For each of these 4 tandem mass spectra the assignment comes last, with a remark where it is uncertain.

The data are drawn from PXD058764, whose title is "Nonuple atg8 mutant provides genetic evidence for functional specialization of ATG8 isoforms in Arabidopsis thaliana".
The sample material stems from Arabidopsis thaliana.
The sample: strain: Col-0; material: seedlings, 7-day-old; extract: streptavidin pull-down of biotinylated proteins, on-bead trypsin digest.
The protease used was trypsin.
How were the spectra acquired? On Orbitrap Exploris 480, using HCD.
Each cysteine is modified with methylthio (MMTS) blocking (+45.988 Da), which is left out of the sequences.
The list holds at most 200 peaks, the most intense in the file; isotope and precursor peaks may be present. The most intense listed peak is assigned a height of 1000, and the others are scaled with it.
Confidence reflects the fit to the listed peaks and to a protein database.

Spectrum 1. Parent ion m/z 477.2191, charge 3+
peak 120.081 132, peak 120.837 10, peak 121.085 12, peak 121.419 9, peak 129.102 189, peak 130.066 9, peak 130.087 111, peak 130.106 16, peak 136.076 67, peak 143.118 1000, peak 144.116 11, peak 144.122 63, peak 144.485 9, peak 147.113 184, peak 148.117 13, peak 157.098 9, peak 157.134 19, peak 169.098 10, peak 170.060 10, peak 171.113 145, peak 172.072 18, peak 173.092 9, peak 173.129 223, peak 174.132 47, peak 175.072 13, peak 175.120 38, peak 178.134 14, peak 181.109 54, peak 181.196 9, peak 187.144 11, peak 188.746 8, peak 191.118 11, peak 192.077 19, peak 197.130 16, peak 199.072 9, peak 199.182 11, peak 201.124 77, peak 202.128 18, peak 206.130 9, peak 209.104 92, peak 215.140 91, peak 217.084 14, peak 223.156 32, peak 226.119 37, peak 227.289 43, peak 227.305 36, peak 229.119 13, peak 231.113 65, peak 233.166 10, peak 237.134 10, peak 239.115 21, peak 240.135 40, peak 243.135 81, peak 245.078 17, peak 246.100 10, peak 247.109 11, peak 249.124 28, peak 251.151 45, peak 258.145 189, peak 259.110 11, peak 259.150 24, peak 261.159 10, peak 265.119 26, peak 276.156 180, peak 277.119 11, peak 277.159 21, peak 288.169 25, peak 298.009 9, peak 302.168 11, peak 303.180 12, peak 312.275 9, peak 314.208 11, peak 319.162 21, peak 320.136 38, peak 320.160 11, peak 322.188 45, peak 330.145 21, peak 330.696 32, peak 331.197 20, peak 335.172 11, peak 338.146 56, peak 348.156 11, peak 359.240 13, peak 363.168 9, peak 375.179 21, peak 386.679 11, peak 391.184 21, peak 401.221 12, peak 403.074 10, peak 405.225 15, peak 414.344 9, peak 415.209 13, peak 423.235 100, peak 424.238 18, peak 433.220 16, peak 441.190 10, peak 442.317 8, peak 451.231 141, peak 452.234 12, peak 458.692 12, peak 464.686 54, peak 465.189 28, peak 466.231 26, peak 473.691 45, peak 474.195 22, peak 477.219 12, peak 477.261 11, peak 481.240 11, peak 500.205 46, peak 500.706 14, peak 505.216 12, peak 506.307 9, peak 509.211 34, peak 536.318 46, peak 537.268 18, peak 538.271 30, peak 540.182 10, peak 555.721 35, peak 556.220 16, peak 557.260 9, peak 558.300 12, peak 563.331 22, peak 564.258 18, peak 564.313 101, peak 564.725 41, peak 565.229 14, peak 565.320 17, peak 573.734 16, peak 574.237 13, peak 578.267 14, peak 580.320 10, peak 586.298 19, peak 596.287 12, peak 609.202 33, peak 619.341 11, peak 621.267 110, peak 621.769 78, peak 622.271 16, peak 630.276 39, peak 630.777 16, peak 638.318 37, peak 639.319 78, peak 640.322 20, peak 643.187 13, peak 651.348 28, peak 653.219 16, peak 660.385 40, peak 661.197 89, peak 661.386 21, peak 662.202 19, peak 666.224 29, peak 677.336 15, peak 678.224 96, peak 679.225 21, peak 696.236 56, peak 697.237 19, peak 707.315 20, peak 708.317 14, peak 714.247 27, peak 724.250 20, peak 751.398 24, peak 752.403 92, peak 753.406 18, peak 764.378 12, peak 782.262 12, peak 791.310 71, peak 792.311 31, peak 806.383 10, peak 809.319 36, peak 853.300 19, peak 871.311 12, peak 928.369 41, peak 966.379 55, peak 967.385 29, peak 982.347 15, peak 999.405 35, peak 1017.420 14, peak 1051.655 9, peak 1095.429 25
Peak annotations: 147.113 [y1 +K], 276.156 [y2 +E], 391.184 [y3 +D], 540.182 [y4 +C], 609.202 [y5 +S[Dehydrated]], 696.236 [y6 +S], 809.319 [y7 +L], 473.691 [y8^2 +H], 1017.420 [y9 +A], 509.211 [y9^2], 573.734 [y10^2 +E], 630.276 [y11^2 +L], 171.113 [b2 +GI], 129.102 [y1-18], 130.087 [y1-17], 258.145 [y2-18], 678.224 [y6-18], 791.310 [y7-18], 928.369 [y8-18], 464.686 [y8-18^2], 999.405 [y9-18], 500.205 [y9-18^2], 564.725 [y10-18^2], 621.267 [y11-18^2], 302.168 [b6-18^2], 143.118 [a2], 477.219 [parent^3], 173.129 [internal-LS-28], 181.109 [internal-AH-28], 201.124 [internal-LS], 209.104 [internal-AH], 215.140 [internal-LE-28], 217.084 [internal-DE-28], 223.156 [internal-HL-28], 243.135 [internal-LE], 245.078 [internal-DE], 251.151 [internal-HL], 320.136 [internal-EAH-18], 322.188 [internal-AHL], 338.146 [internal-EAH], 451.231 [internal-LEAH], 130.106 [y1-18 M+1], 144.122 [a2 M+1], 148.117 [y1 M+1], 174.132 [internal-LS-28 M+1], 202.128 [internal-LS M+1], 259.150 [y2-18 M+1], 277.159 [y2 M+1], 452.234 [internal-LEAH M+1], 465.189 [y8-18^2 M+1], 474.195 [y8^2 M+1], 500.706 [y9-18^2 M+1], 565.229 [y10-18^2 M+1], 574.237 [y10^2 M+1], 621.769 [y11-18^2 M+1], 622.271 [y11-18^2 M+2], 630.777 [y11^2 M+1], 679.225 [y6-18 M+1], 697.237 [y6 M+1], 792.311 [y7-18 M+1]
Call: GILEAHLSS[Dehydrated]CDEK
Posterior probability: 0.65
Other candidates: GILEAHLS[Dehydrated]SCDEK (0.15); GILEAHLSSCD[Dehydrated]EK (0.05); something else (0.15)
The fragments leave the site open.

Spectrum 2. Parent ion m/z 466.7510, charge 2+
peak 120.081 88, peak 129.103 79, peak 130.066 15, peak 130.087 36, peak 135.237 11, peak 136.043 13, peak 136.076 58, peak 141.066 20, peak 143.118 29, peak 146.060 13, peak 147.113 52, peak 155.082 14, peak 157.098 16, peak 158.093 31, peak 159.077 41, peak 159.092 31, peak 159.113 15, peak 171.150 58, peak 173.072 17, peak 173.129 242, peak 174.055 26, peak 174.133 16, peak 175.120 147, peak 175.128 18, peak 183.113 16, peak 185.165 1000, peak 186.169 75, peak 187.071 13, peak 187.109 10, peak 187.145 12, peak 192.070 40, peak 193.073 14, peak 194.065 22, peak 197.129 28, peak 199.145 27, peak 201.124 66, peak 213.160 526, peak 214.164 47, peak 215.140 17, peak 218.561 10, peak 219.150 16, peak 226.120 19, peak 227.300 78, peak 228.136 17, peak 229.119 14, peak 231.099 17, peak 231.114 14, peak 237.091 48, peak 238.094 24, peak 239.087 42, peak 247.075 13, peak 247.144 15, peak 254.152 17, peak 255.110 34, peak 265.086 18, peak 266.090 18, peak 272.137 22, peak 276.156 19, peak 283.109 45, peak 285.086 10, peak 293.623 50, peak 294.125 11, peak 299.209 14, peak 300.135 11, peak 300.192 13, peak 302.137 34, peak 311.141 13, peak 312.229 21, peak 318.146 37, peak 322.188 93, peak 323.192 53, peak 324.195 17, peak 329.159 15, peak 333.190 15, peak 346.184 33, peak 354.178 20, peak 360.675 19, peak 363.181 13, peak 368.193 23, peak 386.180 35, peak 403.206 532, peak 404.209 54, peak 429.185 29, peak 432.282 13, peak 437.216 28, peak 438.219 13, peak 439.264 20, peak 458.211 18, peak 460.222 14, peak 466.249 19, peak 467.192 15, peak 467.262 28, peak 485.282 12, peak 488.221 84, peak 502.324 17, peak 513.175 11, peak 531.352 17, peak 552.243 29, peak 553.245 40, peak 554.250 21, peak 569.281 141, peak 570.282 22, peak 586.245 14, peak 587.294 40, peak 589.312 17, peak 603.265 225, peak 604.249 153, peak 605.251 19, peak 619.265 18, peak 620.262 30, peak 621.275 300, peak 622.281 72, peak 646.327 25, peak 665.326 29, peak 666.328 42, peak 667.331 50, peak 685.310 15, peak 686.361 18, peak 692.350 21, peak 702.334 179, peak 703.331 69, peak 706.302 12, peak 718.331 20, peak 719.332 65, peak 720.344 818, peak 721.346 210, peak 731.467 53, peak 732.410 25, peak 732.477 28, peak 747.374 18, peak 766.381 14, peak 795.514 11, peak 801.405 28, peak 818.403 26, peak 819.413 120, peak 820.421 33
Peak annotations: 175.120 [y1 +R], 346.184 [y3 +GN], 403.206 [y4 +G], 621.275 [y5 +W[Dioxidation]], 311.141 [y5^2], 720.344 [y6 +V], 360.675 [y6^2], 819.413 [y7 +V], 213.160 [b2 +LV], 312.229 [b3 +V], 158.093 [y1-17], 272.137 [y2-17], 329.159 [y3-17], 386.180 [y4-17], 604.249 [y5-17], 185.165 [a2], 171.150 [internal-VV-28], 199.145 [internal-VV], 318.146 [internal-VW[Dioxidation]], 159.092 [imm. W], 186.169 [a2 M+1], 214.164 [b2 M+1], 404.209 [y4 M+1], 605.251 [y5-17 M+1], 622.281 [y5 M+1], 721.346 [y6 M+1], 820.421 [y7 M+1]
Call: LVVW[Dioxidation]GGNR
Posterior probability: 0.90
Precursor error: -0.1 ppm; Intensity explained: 55%

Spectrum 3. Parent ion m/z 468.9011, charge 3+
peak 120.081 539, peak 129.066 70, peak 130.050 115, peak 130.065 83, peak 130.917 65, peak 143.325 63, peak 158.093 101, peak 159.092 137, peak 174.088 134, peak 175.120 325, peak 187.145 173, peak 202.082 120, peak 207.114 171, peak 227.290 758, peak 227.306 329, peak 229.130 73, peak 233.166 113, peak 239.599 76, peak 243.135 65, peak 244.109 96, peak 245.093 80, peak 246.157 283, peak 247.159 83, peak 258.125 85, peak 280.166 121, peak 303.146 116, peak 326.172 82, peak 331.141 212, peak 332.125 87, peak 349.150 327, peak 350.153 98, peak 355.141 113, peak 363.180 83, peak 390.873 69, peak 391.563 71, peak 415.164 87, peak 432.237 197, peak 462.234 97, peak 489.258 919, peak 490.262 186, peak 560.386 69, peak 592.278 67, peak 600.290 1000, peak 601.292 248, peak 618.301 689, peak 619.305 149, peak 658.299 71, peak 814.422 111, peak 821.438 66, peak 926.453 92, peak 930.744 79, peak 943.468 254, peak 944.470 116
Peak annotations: 175.120 [y1 +R], 246.157 [y2 +A], 432.237 [y3 +W], 489.258 [y4 +G], 618.301 [y5 +E], 814.422 [y7 +T[Dehydrated]L], 943.468 [y8 +E], 202.082 [b2 +NS], 349.150 [b3 +F], 462.234 [b4 +I], 158.093 [y1-17], 229.130 [y2-17], 600.290 [y5-18], 331.141 [b3-18], 332.125 [b3-17], 174.088 [a2], 243.135 [internal-IE], 244.109 [internal-GW], 258.125 [internal-WA], 326.172 [internal-IET[Dehydrated]], 120.081 [imm. F], 159.092 [imm. W], 247.159 [y2 M+1], 350.153 [b3 M+1], 490.262 [y4 M+1], 601.292 [y5-18 M+1], 619.305 [y5 M+1], 944.470 [y8 M+1]
Call: NSFIET[Dehydrated]LEGWAR
Posterior probability: 0.75
Other candidates: NSFIE[Dehydrated]TLEGWAR (0.05); something else (0.20)
The fragments leave the site open.

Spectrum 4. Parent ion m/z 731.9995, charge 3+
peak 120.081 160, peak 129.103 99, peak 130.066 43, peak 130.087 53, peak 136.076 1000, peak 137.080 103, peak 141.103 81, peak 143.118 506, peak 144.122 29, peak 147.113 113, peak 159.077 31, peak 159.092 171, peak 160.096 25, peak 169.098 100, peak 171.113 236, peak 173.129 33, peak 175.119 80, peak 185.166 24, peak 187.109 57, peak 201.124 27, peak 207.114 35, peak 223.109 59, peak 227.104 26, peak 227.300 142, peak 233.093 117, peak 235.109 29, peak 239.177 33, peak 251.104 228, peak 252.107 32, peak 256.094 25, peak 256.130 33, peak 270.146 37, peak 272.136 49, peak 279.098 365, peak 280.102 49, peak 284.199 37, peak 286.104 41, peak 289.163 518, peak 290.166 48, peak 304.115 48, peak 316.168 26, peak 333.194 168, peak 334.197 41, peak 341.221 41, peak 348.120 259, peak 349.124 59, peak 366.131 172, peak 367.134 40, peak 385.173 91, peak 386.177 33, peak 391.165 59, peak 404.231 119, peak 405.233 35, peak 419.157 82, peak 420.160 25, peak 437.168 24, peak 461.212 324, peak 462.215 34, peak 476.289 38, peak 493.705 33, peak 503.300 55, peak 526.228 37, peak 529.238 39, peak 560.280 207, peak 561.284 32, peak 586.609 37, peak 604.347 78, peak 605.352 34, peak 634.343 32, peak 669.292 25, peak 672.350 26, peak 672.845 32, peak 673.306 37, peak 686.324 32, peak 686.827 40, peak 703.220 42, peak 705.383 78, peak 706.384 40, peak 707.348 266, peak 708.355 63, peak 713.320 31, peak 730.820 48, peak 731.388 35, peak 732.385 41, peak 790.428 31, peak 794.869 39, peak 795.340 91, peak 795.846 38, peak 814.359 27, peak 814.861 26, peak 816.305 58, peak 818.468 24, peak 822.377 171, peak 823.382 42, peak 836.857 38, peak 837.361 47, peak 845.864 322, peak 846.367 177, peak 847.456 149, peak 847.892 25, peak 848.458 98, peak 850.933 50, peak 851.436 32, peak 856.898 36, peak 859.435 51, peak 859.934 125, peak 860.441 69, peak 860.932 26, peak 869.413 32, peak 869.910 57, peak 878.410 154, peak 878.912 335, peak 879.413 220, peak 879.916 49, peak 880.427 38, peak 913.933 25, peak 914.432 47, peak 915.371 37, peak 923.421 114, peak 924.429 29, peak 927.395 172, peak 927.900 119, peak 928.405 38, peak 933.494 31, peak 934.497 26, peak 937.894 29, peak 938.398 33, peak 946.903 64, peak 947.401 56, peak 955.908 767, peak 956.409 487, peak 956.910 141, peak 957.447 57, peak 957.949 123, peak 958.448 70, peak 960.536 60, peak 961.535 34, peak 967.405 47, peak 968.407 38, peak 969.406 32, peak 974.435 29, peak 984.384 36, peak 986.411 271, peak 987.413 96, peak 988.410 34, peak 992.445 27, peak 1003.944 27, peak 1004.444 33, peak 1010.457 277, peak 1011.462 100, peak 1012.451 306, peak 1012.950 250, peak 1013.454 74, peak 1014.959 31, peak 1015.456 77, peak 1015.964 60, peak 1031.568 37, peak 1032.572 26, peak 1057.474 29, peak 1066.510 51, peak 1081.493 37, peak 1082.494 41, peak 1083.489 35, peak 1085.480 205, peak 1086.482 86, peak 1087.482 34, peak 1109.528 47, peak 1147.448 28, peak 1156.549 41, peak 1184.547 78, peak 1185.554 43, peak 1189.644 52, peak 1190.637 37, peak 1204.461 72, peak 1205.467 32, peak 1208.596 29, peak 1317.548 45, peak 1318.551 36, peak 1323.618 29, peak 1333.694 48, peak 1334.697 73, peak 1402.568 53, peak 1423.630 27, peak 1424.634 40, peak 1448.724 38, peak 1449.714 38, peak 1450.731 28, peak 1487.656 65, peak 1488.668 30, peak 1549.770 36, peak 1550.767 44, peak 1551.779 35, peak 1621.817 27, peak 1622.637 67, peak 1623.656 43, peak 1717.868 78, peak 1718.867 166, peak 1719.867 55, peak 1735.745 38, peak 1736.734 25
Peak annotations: 175.119 [y1 +R], 289.163 [y2 +N], 461.212 [y4 +GD], 560.280 [y5 +V], 707.348 [y6 +F], 822.377 [y7 +D], 923.421 [y8 +T], 1010.457 [y9 +S], 1109.528 [y10 +V], 1208.596 [y11 +V], 673.306 [y12^2 +D[Cation:Na]], 795.340 [y14^2 +ED], 845.864 [y15^2 +T], 927.395 [y16^2 +Y], 955.908 [y17^2 +G], 1012.451 [y18^2 +L], 171.113 [b2 +GI], 284.199 [b3 +L], 341.221 [b4 +G], 986.411 [b9], 1085.480 [b10 +V], 1184.547 [b11 +V], 1487.656 [b14 +STD], 272.136 [y2-17], 386.177 [y3-18], 992.445 [y9-18], 836.857 [y15-18^2], 946.903 [y17-18^2], 1003.944 [y18-17^2], 143.118 [a2], 1156.549 [a11], 169.098 [internal-VS-18], 187.109 [internal-VS], 286.104 [internal-STD-18], 304.115 [internal-STD], 120.081 [imm. F], 136.076 [imm. Y], 137.080 [imm. Y M+1], 144.122 [a2 M+1], 290.166 [y2 M+1], 462.215 [y4 M+1], 561.284 [y5 M+1], 708.355 [y6 M+1], 795.846 [y14^2 M+1], 823.382 [y7 M+1], 837.361 [y15-18^2 M+1], 846.367 [y15^2 M+1], 924.429 [y8 M+1], 927.900 [y16^2 M+1], 928.405 [y16^2 M+2], 947.401 [y17-18^2 M+1], 956.409 [y17^2 M+1], 956.910 [y17^2 M+2], 987.413 [b9 M+1], 988.410 [b9 M+2], 1004.444 [y18-17^2 M+1], 1011.462 [y9 M+1], 1012.950 [y18^2 M+1], 1013.454 [y18^2 M+2], 1086.482 [b10 M+1], 1087.482 [b10 M+2], 1185.554 [b11 M+1], 1488.668 [b14 M+1]
Call: GILGYTEDDVVSTDFVGDNR with a sodium ion in place of a proton (+21.982 Da) (unlocalised)
Posterior probability: 0.90